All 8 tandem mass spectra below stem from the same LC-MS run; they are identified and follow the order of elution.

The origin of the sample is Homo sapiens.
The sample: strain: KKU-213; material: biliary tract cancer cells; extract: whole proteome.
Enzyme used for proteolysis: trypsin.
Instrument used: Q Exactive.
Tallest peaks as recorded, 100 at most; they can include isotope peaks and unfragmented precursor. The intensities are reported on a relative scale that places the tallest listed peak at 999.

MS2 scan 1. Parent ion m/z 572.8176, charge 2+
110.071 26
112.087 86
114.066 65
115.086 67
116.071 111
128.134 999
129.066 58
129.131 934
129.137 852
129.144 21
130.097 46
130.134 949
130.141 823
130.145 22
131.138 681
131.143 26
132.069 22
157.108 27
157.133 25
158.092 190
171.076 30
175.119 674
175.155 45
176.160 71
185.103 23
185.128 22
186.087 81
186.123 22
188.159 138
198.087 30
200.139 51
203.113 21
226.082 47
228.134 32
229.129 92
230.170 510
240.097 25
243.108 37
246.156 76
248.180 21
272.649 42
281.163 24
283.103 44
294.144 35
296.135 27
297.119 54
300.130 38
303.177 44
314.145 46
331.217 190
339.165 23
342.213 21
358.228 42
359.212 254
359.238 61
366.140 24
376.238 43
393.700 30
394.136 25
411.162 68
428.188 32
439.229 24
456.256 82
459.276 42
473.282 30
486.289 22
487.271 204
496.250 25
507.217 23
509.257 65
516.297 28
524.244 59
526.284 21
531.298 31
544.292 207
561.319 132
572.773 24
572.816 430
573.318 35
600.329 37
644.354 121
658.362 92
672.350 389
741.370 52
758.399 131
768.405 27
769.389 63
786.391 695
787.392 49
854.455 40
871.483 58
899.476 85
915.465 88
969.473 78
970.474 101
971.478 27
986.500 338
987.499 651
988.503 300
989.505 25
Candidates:
1) (+229.16)-EQGQNLAR 99%
PTMs: a TMT 6/10/11-plex tag on the N-terminus; Theoretical neutral mass: 1143.6199 Da; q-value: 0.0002
Labelled peaks:
175.12 y1
246.16 y2
359.24 y3
473.28 y4
658.36 y6
359.21 b1
487.27 b2
544.29 b3
672.35 b4
786.39 b5
899.48 b6
157.11 y1-H2O
158.09 y1-NH3
229.13 y2-NH3
342.21 y3-NH3
456.26 y4-NH3
769.39 y7-NH3
526.28 b3-H2O
331.22 a1
459.28 a2
516.30 a3
644.35 a4
758.40 a5
871.48 a6
572.82 precursor++
157.13 LA-CO internal
185.13 LA internal
186.09 QG internal
200.14 NL-CO internal
228.13 NL internal
243.11 QN internal
300.13 GQN internal
314.15 QGQ internal
428.19 QGQN internal
112.09 Imm-R-NH3
230.17 cleaved tag
128.13 reporter
129.13 reporter
129.14 reporter
129.14 reporter
130.13 reporter
130.14 reporter
130.15 reporter
131.14 reporter
131.14 reporter
573.32 precursor++ 13C
787.39 b5 13C

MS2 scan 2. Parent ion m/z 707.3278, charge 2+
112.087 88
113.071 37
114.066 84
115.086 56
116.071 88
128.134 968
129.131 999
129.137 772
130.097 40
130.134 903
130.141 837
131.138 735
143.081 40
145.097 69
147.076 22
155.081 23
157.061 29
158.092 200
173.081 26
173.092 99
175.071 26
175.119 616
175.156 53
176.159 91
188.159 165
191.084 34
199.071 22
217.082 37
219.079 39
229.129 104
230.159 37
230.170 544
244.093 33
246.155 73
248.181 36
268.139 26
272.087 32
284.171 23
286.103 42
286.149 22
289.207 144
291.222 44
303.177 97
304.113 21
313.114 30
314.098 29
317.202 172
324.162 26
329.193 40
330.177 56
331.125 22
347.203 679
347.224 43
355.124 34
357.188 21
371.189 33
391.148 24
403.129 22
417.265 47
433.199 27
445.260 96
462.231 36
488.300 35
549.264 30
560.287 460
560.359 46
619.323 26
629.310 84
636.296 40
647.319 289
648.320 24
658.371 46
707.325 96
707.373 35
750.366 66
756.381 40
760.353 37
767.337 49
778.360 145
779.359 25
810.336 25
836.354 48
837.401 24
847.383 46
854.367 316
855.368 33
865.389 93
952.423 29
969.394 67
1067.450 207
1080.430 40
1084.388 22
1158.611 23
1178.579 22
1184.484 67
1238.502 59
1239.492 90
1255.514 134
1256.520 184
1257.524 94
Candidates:
1) (+229.16)-SQDSMSSDTAR 99%
PTMs: a TMT 6/10/11-plex tag on the N-terminus; Theoretical neutral mass: 1412.6405 Da; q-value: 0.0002; Protein: DNA replication licensing factor MCM3 (MCM3, P25205)
Labelled peaks:
175.12 y1
246.16 y2
347.20 y3
462.23 y4
549.26 y5
636.30 y6
767.34 y7
854.37 y8
969.39 y9
317.20 b1
445.26 b2
560.29 b3
647.32 b4
778.36 b5
865.39 b6
952.42 b7
1067.45 b8
158.09 y1-NH3
229.13 y2-NH3
329.19 y3-H2O
330.18 y3-NH3
836.35 y8-H2O
1080.43 y10-NH3
629.31 b4-H2O
760.35 b5-H2O
847.38 b6-H2O
289.21 a1
417.27 a2
619.32 a4
750.37 a5
837.40 a6
707.33 precursor++
145.10 TA-CO internal
147.08 SS-CO internal
155.08 TA-H2O internal
157.06 SS-H2O internal
173.09 TA internal
175.07 SS internal
191.08 SM-CO internal
199.07 DT-H2O internal
217.08 DT internal
219.08 SM internal
244.09 QD internal
286.10 SDT-H2O internal
304.11 SDT internal
313.11 QDS-H2O internal
331.13 QDS internal
391.15 SSDT internal
112.09 Imm-R-NH3
230.17 cleaved tag
128.13 reporter
129.13 reporter
129.14 reporter
130.13 reporter
130.14 reporter
131.14 reporter
648.32 b4 13C
779.36 b5 13C
855.37 y8 13C

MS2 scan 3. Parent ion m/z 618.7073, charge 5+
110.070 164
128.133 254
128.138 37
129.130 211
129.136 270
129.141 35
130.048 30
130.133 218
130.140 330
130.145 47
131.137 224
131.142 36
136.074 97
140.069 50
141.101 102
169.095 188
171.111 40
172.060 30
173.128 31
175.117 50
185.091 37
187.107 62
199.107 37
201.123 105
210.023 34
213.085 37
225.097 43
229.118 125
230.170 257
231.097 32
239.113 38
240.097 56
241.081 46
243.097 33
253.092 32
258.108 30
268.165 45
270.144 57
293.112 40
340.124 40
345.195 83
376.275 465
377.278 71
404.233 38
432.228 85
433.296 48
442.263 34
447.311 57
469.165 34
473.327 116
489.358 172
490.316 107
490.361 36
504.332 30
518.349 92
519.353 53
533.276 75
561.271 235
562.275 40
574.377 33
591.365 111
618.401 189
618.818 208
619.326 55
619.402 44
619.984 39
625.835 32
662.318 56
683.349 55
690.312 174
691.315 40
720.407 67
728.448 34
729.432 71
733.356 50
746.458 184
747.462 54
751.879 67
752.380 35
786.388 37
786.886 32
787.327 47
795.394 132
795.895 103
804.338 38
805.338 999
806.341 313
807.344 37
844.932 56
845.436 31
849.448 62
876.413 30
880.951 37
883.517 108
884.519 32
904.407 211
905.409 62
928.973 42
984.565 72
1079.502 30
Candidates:
1) (+229.16)-DSEEDVVETPAVSHDEHTHQEIK(+229.16) 99%
PTMs: a TMT 6/10/11-plex tag on the N-terminus and a TMT 6/10/11-plex tag on K23; Theoretical neutral mass: 3088.4991 Da; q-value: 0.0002; Protein: Lipoamide acyltransferase component of branched-chain alpha-keto acid dehydrogenase complex, mitochondrial (DBT, P11182)
Labelled peaks:
376.28 y1
489.36 y2
746.46 y4
883.52 y5
442.26 y5++
984.57 y6
625.84 y8++
683.35 y9++
751.88 y10++
795.39 y11++
844.93 y12++
928.97 y14++
345.20 b1
432.23 b2
561.27 b3
690.31 b4
805.34 b5
904.41 b6
728.45 y4-H2O
729.43 y4-NH3
786.39 y11-H2O++
787.33 b5-H2O
404.23 a2
533.28 a3
662.32 a4
876.41 a6
141.10 PA-CO internal
169.10 PA internal
171.11 AV internal
187.11 VS internal
199.11 TP internal
201.12 VE-CO internal
213.09 ET-H2O internal
225.10 SH internal
229.12 VE internal
231.10 ET internal
239.11 HT internal
240.10 QE-H2O internal
253.09 HD internal
258.11 QE internal
268.17 PAV internal
270.14 TPA internal
340.12 SHD internal
469.17 SHDE internal
110.07 Imm-H
230.17 cleaved tag
128.13 reporter
128.14 reporter
129.13 reporter
129.14 reporter
129.14 reporter
130.13 reporter
130.14 reporter
130.15 reporter
131.14 reporter
131.14 reporter
377.28 y1 13C
490.36 y2 13C
562.28 b3 13C
691.32 b4 13C
747.46 y4 13C
752.38 y10++ 13C
786.89 y11-H2O++ 13C
795.90 y11++ 13C
806.34 b5 13C
807.34 b5 13C2
845.44 y12++ 13C
884.52 y5 13C
905.41 b6 13C

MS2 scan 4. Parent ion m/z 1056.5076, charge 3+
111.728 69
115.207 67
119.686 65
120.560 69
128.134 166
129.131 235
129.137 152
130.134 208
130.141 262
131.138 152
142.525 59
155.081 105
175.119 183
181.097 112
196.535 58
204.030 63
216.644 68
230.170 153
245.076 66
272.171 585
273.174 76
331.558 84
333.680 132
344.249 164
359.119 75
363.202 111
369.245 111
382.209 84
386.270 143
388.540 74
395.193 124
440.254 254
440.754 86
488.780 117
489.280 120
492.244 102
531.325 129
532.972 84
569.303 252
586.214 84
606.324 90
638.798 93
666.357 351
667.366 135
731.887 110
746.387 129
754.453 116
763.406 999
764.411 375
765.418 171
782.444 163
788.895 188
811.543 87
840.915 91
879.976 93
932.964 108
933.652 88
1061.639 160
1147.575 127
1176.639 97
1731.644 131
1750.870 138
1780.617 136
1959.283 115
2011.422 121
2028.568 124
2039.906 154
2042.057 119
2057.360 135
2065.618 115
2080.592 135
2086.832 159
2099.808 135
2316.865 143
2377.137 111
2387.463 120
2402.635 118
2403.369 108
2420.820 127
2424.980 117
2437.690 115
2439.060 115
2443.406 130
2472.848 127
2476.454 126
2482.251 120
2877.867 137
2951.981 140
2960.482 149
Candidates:
1) (+229.16)-RPGGAGGPPIQDEDEGEEGPTEPPPAEPR 90%
PTMs: a TMT 6/10/11-plex tag on the N-terminus; Theoretical neutral mass: 3166.5006 Da; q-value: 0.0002; Protein: Protein phosphatase 1 regulatory subunit 12C (PPP1R12C, Q9BZL4)
Labelled peaks:
175.12 y1
272.17 y2
569.30 y5
666.36 y6
333.68 y6++
763.41 y7
382.21 y7++
1147.58 y11
386.27 b1
782.44 b7
440.25 b8++
488.78 b9++
788.90 b14++
746.39 y7-NH3
754.45 a7
363.20 PPPA internal
395.19 PPAE internal
492.24 PPPAE internal
230.17 cleaved tag
128.13 reporter
129.13 reporter
129.14 reporter
130.13 reporter
130.14 reporter
131.14 reporter
273.17 y2 13C
440.75 b8++ 13C
489.28 b9++ 13C
667.37 y6 13C
764.41 y7 13C
765.42 y7 13C2

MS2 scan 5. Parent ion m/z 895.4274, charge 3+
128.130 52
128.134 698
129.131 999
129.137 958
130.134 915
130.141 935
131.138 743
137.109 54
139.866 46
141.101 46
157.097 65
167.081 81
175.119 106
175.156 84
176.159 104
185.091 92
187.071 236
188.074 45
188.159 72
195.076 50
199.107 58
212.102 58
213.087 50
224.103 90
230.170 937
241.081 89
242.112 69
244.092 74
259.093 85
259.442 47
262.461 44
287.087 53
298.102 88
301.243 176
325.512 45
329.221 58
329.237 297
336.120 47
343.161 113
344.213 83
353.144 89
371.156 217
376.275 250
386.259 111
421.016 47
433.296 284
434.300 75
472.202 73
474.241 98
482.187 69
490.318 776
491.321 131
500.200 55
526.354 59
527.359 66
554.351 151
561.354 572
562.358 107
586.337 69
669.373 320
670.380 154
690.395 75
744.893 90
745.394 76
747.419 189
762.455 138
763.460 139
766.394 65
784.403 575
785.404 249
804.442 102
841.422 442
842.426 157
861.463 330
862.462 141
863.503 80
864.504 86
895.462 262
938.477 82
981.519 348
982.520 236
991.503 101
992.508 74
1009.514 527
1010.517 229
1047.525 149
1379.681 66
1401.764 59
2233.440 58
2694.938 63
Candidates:
1) (+229.16)-VGPADDGPAPSGEEEGEGGGEAGGK(+229.16) 99%
PTMs: a TMT 6/10/11-plex tag on the N-terminus and a TMT 6/10/11-plex tag on K25; Theoretical neutral mass: 2683.2615 Da; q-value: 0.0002; Protein: General transcription factor 3C polypeptide 4 (GTF3C4, Q9UKN8)
Labelled peaks:
376.28 y1
433.30 y2
490.32 y3
561.35 y4
690.40 y5
747.42 y6
804.44 y7
861.46 y8
1047.53 y10
329.24 b1
386.26 b2
554.35 b4
669.37 b5
784.40 b6
841.42 b7
938.48 b8
1009.51 b9
766.39 b6-H2O
991.50 b9-H2O
301.24 a1
526.35 a4
981.52 a9
157.10 PS-CO internal
167.08 PS-H2O internal
185.09 PS internal
187.07 AD internal
224.10 PSG-H2O internal
241.08 EE-H2O internal
242.11 PSG internal
244.09 GEG internal
259.09 EE internal
371.16 PSGE internal
500.20 PSGEE internal
230.17 cleaved tag
128.13 reporter
128.13 reporter
129.13 reporter
129.14 reporter
130.13 reporter
130.14 reporter
131.14 reporter
188.07 AD internal 13C
434.30 y2 13C
491.32 y3 13C
562.36 y4 13C
670.38 b5 13C
785.40 b6 13C
842.43 b7 13C
862.46 y8 13C
982.52 a9 13C
992.51 b9-H2O 13C
1010.52 b9 13C

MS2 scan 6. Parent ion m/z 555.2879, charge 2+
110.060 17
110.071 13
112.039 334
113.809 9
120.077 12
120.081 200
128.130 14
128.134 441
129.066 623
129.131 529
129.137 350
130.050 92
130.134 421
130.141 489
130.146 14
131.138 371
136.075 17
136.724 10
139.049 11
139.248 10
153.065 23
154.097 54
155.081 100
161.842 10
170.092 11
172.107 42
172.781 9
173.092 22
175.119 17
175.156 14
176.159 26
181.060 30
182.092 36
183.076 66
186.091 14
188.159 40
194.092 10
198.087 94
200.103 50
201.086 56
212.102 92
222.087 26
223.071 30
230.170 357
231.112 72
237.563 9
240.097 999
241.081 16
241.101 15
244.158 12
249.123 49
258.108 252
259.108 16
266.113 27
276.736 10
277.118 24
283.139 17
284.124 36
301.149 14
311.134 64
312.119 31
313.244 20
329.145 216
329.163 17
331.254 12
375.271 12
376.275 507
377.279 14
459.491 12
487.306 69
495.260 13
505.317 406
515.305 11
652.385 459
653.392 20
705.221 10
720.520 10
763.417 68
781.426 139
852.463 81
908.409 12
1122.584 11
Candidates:
1) (+42.01)-SQAEFEK(+229.16) 99%
PTMs: acetylation on the N-terminus and a TMT 6/10/11-plex tag on K7; Theoretical neutral mass: 1108.5603 Da; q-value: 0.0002; Protein: Acyl-CoA-binding protein (DBI, P07108)
Labelled peaks:
376.28 y1
505.32 y2
652.39 y3
781.43 y4
852.46 y5
258.11 b2
329.15 b3
487.31 y2-H2O
763.42 y4-H2O
240.10 b2-H2O
241.08 b2-NH3
311.13 b3-H2O
312.12 b3-NH3
301.15 a3
172.11 QA-CO internal
173.09 AE-CO internal
183.08 AE-H2O internal
200.10 QA internal
201.09 AE internal
249.12 EF-CO internal
259.11 EF-H2O internal
277.12 EF internal
120.08 Imm-F
230.17 cleaved tag
128.13 reporter
128.13 reporter
129.13 reporter
129.14 reporter
130.13 reporter
130.14 reporter
130.15 reporter
131.14 reporter
241.10 b2-H2O 13C
377.28 y1 13C
653.39 y3 13C

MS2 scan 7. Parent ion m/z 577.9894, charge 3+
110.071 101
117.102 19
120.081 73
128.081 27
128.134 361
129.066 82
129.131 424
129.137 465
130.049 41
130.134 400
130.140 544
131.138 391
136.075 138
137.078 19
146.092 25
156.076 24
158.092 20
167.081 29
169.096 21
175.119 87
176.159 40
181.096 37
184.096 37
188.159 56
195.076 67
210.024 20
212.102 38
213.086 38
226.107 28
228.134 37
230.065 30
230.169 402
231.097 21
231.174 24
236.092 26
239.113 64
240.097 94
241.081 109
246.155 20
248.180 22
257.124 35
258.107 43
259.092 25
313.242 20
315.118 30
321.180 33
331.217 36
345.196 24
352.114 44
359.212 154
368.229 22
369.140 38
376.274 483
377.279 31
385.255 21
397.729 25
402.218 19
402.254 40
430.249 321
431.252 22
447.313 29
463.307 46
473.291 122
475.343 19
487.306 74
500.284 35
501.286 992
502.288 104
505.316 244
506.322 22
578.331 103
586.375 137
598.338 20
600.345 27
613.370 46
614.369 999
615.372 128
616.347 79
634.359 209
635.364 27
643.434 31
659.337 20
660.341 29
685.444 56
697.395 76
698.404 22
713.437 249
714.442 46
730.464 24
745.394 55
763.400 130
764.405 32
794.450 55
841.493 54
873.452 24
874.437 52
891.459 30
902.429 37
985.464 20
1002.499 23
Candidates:
1) (+229.16)-EAALVQQEEEK(+229.16) 99%
PTMs: a TMT 6/10/11-plex tag on the N-terminus and a TMT 6/10/11-plex tag on K11; Theoretical neutral mass: 1730.9456 Da; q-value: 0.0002; Protein: Spliceosome associated factor 3, U4/U6 recycling protein (SART3, Q15020)
Labelled peaks:
376.27 y1
505.32 y2
634.36 y3
763.40 y4
891.46 y5
359.21 b1
430.25 b2
501.29 b3
614.37 b4
713.44 b5
841.49 b6
487.31 y2-H2O
616.35 y3-H2O
745.39 y4-H2O
873.45 y5-H2O
874.44 y5-NH3
1002.50 y6-NH3
331.22 a1
402.25 a2
473.29 a3
586.38 a4
685.44 a5
228.13 VQ internal
231.10 EE-CO internal
240.10 QE-H2O internal
241.08 EE-H2O internal
257.12 QQ internal
258.11 QE internal
259.09 EE internal
230.17 cleaved tag
128.13 reporter
129.13 reporter
129.14 reporter
130.13 reporter
130.14 reporter
131.14 reporter
231.17 cleaved tag 13C
377.28 y1 13C
431.25 b2 13C
502.29 b3 13C
506.32 y2 13C
615.37 b4 13C
635.36 y3 13C
714.44 b5 13C
764.41 y4 13C

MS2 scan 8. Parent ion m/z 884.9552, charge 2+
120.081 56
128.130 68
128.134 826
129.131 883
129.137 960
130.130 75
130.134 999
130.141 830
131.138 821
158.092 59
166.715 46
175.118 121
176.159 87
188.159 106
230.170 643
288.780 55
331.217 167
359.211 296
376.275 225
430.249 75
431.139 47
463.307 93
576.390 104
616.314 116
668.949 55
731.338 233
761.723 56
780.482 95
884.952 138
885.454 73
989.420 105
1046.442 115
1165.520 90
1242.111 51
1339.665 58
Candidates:
1) (+229.16)-EAGEDEEGFLSK(+229.16) 99%
PTMs: a TMT 6/10/11-plex tag on the N-terminus and a TMT 6/10/11-plex tag on K12; Theoretical neutral mass: 1767.8933 Da; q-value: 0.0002; Protein: DnaJ homolog subfamily A member 3, mitochondrial (DNAJA3, Q96EY1)
Labelled peaks:
376.28 y1
463.31 y2
576.39 y3
780.48 y5
1339.67 y10
359.21 b1
430.25 b2
616.31 b4
731.34 b5
989.42 b7
1046.44 b8
331.22 a1
884.95 precursor++
431.14 GEDE internal
120.08 Imm-F
230.17 cleaved tag
128.13 reporter
128.13 reporter
129.13 reporter
129.14 reporter
130.13 reporter
130.13 reporter
130.14 reporter
131.14 reporter
885.45 precursor++ 13C